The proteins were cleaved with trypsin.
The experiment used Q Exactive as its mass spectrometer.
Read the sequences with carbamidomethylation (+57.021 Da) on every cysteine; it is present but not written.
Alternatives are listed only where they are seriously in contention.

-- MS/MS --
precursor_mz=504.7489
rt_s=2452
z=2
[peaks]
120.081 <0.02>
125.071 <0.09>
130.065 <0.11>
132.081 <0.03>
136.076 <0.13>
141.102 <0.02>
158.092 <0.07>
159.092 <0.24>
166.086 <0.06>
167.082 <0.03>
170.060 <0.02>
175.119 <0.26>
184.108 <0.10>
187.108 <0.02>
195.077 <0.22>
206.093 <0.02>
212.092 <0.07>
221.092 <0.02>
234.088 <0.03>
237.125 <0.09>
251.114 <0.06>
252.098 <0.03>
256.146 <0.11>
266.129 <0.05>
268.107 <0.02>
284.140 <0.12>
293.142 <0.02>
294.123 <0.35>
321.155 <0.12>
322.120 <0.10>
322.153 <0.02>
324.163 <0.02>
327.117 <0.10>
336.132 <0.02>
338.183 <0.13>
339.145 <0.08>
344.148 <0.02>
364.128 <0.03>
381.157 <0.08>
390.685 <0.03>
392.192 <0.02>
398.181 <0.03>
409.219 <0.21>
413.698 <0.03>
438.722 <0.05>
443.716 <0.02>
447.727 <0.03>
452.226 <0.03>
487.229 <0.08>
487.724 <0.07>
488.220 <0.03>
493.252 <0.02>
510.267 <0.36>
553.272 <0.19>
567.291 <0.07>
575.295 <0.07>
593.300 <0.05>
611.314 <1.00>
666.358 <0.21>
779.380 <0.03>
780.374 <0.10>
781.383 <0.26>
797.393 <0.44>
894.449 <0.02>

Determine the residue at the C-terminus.
R = arginine.

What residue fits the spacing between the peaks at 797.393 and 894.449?
The spacing of 97.056 matches proline (P), whose residue mass is 97.053.

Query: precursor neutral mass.
1007.483 Da, which is the difference m/z − 1.00728 multiplied by 2.

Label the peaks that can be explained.
Imm-Y 136.076
y(1)-NH3 158.092
Imm-W 159.092
y(1) 175.119
a(2) 184.108
b(2)-NH3 195.077
int PW-CO 256.146
int PW 284.140
y(2)-NH3 321.155
y(2)-NH3 iso1 322.153
y(2) 338.183
b(3)-NH3 381.157
y(6)-NH3(2+) 390.685
y(3)-NH3 392.192
b(3) 398.181
y(3) 409.219
y(7)-H2O(2+) 438.722
y(7)(2+) 447.727
y(4) 510.267
y(5)-H2O 593.300
y(5) 611.314
y(6)-H2O 779.380
y(6)-NH3 780.374
y(6) 797.393
y(7) 894.449

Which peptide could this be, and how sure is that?
* NPWTTAYR (confidence 0.99)

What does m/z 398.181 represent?
m/z: 398.181 | Ion: b(3) | Description: the first 3 residues (NPW), charge 1+

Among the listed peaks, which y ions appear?
y1, y2, y3, y4, y5, y6 and y7.

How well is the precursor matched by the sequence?
The error is +0.8 ppm relative to the theoretical m/z of 504.7485.